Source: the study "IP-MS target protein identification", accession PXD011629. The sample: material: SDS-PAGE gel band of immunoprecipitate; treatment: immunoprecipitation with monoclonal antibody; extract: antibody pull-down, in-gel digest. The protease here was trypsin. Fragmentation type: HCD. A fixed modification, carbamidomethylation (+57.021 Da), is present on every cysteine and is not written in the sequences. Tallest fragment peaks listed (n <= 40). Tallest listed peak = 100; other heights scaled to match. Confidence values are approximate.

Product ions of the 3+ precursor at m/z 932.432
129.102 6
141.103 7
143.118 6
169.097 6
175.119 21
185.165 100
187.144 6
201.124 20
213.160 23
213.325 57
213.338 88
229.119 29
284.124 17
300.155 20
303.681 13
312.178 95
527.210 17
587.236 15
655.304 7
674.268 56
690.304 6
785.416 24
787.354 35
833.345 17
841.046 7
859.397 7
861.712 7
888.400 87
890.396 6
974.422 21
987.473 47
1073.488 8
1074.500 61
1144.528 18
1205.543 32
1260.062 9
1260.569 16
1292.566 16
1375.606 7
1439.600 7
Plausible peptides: {"LVPADNEKGFDVASM[+15.9949]MSVTLSCDHR": "85%"}
Modifications: oxidation on M15
Molecular formula: C116H187N33O41S3
Intensity explained: 64%
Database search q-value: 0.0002
Observed mass: 2794.274 Da
Ions assigned:
a(2)+ 185.17
y(2)+ 312.18
y(7)+ 888.40
y(9)+ 1074.50
y(5)+ 674.27
y(8)+ 987.47
y(6)+ 787.35
y(10)+ 1205.54
b(2)+ 213.16
y(1)+ 175.12
int VT 201.12
int PADNE 527.21
int PAD 284.12
y(4)+ 587.24
int PADNEK 655.30
y(12)-CH4SO+ 1375.61
y(12)+ 1439.60
int PA-CO 141.10
y(23)+++ 861.71
int PA 169.10